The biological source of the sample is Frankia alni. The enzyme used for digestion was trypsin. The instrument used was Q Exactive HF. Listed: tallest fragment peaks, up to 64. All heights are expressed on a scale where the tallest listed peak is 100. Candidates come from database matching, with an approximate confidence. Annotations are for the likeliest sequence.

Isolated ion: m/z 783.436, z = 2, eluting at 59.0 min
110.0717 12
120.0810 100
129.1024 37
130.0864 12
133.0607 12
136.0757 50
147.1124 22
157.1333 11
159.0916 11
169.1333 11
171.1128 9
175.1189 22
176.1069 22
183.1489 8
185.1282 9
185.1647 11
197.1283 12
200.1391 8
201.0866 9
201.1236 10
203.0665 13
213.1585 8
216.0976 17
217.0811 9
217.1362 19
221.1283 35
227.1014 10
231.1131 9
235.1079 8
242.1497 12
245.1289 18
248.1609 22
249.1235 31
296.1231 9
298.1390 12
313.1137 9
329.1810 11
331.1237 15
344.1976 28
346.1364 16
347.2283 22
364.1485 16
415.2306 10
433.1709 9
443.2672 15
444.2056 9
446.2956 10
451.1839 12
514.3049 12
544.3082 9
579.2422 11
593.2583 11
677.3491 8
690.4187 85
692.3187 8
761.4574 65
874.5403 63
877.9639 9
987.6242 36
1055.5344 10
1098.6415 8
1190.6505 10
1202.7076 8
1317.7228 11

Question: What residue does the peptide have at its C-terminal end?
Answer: Residue: lysine (K).

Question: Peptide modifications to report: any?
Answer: None to report.

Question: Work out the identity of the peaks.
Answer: 147.1124 [y1] | 248.1609 [y2] | 347.2283 [y3] | 446.2956 [y4] | 690.4187 [y6] | 761.4574 [y7] | 874.5403 [y8] | 987.6242 [y9] | 1202.7076 [y11] | 249.1235 [b2] | 364.1485 [b3] | 451.1839 [b4] | 579.2422 [b5] | 692.3187 [b6] | 129.1024 [y1-H2O] | 130.0864 [y1-NH3] | 1098.6415 [y10-NH3] | 231.1131 [b2-H2O] | 346.1364 [b3-H2O] | 433.1709 [b4-H2O] | 221.1283 [a2] | 157.1333 [LA-CO internal] | 185.1282 [LA internal] | 201.1236 [VT internal] | 203.0665 [DS internal] | 216.0976 [SQ internal] | 217.0811 [TD internal] | 242.1497 [QL internal] | 245.1289 [PF internal] | 313.1137 [DSQ-H2O internal] | 329.1810 [SQL internal] | 331.1237 [DSQ internal] | 344.1976 [PFV internal] | 443.2672 [PFVV internal] | 444.2056 [DSQL internal] | 120.0810 [F immonium]

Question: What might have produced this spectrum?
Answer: {"FTDSQLLAPFVVTK": "very strong, 99%"}

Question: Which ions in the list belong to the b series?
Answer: b2, b3, b4, b5 and b6.

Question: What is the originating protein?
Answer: Nitrogen fixation protein (FRAAL6807, Q0RAW0), residues 27 to 40.